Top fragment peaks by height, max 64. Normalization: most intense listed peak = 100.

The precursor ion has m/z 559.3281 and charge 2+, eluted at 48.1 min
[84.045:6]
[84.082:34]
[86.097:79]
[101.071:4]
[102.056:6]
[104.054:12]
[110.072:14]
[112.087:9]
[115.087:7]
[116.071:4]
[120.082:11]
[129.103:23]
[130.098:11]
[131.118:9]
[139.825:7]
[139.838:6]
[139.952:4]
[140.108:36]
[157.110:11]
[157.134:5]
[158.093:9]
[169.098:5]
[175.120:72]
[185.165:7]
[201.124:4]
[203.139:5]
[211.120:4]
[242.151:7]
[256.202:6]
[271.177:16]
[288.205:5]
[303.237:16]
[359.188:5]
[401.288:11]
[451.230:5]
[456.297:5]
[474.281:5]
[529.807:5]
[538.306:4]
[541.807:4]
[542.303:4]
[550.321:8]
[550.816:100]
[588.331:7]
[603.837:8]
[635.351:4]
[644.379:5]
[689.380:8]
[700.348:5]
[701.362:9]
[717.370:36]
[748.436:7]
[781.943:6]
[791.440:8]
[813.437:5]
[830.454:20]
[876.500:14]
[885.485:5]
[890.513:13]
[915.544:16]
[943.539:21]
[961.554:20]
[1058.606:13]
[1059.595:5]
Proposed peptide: RAVFNEILR
Match confidence: secure, 99%
Modifications: none | Chemical formula: C50H84N16O13 | Monoisotopic mass: 1116.6404 Da | Cleavages seen: 8 of 8 | Protein: HCLS1-binding protein 3 (HS1BP3, Q53T59) | Location: 109-117 | Organism: Homo sapiens | Observed mass: 1116.642 Da | Residues the ladder does not order: none
What each peak is:
175.120  y1+
288.205  y2+
401.288  y3+
644.379  y5+
791.440  y6+
890.513  y7+
961.554  y8+
474.281  b4+
588.331  b5+
717.370  b6+
359.188  b6++
830.454  b7+
943.539  b8+
157.110  y1-H2O+
158.093  y1-NH3+
271.177  y2-NH3+
211.120  b2-NH3+
700.348  b6-NH3+
915.544  a8+
550.321  precursor-H2O++
550.816  precursor-NH3++
84.045  imm(E-H2O)
86.097  imm(L/I)
102.056  imm(E)
112.087  imm(R-NH3)
120.082  imm(F)

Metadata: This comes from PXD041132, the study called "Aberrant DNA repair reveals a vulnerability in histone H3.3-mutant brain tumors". Organism(s): Homo sapiens. Recorded for this sample: strain: U2OS; material: cells (histone gel bands from total extract). Protease for the digest: trypsin. Fragment spectra were generated by HCD and measured on Q Exactive HF.